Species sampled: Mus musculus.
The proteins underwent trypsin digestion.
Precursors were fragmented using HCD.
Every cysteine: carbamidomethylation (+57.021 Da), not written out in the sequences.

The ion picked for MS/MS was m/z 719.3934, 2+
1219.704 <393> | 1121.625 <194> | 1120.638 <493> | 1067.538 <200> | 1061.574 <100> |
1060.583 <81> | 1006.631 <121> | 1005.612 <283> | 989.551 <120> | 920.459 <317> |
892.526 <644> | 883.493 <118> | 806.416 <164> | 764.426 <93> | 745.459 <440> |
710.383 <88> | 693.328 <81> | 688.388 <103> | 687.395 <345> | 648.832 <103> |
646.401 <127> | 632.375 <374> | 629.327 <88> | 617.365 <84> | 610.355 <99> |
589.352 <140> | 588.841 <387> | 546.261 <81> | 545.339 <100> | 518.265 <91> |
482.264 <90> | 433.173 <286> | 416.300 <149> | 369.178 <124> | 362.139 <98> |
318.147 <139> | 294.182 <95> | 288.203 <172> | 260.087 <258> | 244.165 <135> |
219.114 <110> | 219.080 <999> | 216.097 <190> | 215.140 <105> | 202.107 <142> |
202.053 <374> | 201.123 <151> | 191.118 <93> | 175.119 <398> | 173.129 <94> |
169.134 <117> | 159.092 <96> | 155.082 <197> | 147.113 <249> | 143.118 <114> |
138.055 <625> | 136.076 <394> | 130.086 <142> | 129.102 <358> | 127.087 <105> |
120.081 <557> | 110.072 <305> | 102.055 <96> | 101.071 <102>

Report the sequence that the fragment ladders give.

The neutral mass is 1436.772 Da for the 2+ precursor at m/z 719.3934.

For the y series, read from the C-terminus and start from water plus a proton (19.018):
y1 147.113: +128.095 = K
y3 416.300: +269.187 = a gap, perhaps L/I + R
y4 545.339: +129.039 = E
y5 632.375: +87.036 = S
y6 745.459: +113.084 = L/I
y7 892.526: +147.067 = F
y8 1005.612: +113.086 = L/I
y9 1120.638: +115.026 = D
y10 1219.704: +99.066 = V
From the final y ion to the whole peptide (MH+): 218.08 = a gap, perhaps A + M(+15.99), or M + S

b ions read from the N-terminal end; the starting point is a proton (1.007):
b2 219.080: +218.073 = a gap, perhaps A + M(+15.99), or M + S
b3 318.147: +99.067 = V
b4 433.173: +115.026 = D
b5 546.261: +113.088 = L/I
b6 693.328: +147.067 = F
b7 806.416: +113.088 = L/I

What the steps support is [218.073 Da]VDLFLSE[269.187 Da]K; they leave the rest open. L = Leu or Ile.

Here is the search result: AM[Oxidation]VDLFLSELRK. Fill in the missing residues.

- AM[Oxidation]: calculated 218.073, observed 218.073
- LR: calculated 269.185, observed 269.187
The peptide's calculated mass is 1436.770 Da.

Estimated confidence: 99%
Annotation:
102.06,immonium E
120.08,immonium F
129.10,y1-H2O
130.09,y1-NH3
147.11,y1
155.08,b2-CH4SO
173.13,int LS-CO
201.12,int LS
219.08,b2
318.15,b3
362.14,int M[Oxidation]VD
369.18,b4-CH4SO
416.30,y3
433.17,b4
482.26,b5-CH4SO
518.27,a5
545.34,y4
546.26,b5
610.36,y10++
629.33,b6-CH4SO
632.38,y5
687.40,precursor-CH4SO++
693.33,b6
710.38,precursor-H2O++
745.46,y6
806.42,b7
892.53,y7
1005.61,y8
1120.64,y9
1219.70,y10